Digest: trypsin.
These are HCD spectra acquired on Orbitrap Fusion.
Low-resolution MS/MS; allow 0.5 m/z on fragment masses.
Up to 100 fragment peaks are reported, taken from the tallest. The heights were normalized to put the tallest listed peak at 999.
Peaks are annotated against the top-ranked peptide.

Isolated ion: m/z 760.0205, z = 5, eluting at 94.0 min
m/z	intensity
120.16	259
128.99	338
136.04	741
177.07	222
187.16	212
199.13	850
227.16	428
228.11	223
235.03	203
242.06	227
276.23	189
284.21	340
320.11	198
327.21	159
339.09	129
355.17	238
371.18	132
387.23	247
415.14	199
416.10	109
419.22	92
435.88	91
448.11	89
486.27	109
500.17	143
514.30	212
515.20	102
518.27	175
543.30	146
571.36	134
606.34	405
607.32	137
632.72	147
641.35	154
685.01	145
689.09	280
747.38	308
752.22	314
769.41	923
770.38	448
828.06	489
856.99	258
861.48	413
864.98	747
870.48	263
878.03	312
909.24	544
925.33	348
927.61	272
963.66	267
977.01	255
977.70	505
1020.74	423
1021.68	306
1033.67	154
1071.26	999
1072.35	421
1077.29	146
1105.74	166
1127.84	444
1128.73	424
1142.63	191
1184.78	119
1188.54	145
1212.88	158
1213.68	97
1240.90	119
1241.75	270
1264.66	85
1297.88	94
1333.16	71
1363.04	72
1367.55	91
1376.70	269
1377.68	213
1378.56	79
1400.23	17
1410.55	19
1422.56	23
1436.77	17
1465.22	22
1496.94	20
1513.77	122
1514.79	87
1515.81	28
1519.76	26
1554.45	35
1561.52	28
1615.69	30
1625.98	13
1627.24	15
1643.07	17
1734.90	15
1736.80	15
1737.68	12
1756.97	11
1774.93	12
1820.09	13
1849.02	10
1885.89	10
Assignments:
| m/z | ion |
|---|---|
| 276.23 | y2+ |
| 518.27 | y4+ |
| 1142.63 | y10+ |
| 1376.70 | y12+ |
| 689.09 | y12++ |
| 1513.77 | y13+ |
| 878.03 | y15++ |
| 1020.74 | y18++ |
| 1071.26 | y19++ |
| 1127.84 | y20++ |
| 752.22 | y20+++ |
| 1212.88 | y22++ |
| 828.06 | y23+++ |
| 1465.22 | y27++ |
| 977.01 | y27+++ |
| 227.16 | b2+ |
| 284.21 | b3+ |
| 355.17 | b4+ |
| 606.34 | b7+ |
| 769.41 | b8+ |
| 1756.97 | b18+ |
| 128.99 | y1-H2O+ |
| 371.18 | y3-H2O+ |
| 500.17 | y4-H2O+ |
| 199.13 | a2+ |
| 327.21 | a4+ |
| 909.24 | b27+++ or y25+++ |
| 927.61 | b19-H2O++ or y16++ |
| 120.16 | immonium F |
| 136.04 | immonium Y |
| 607.32 | b7+ M+1 |
| 770.38 | b8+ M+1 |
| 1377.68 | y12+ M+1 |
| 1514.79 | y13+ M+1 |
Top candidate: LIGAPPGYVGFDQGGLLTDAVIKHPHAVLLLDEIEK
Confidence: 99%
Theoretical neutral mass: 3795.0611 Da
Precursor error: +1.3 ppm
Cleavages seen: 17 of 35
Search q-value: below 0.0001
Order not fixed by the main ion series: P5-G7, G10-Q13, G15-L16, D19-V21, I22-K23, P25-H26, A27-D32, E33-I34, E35-K36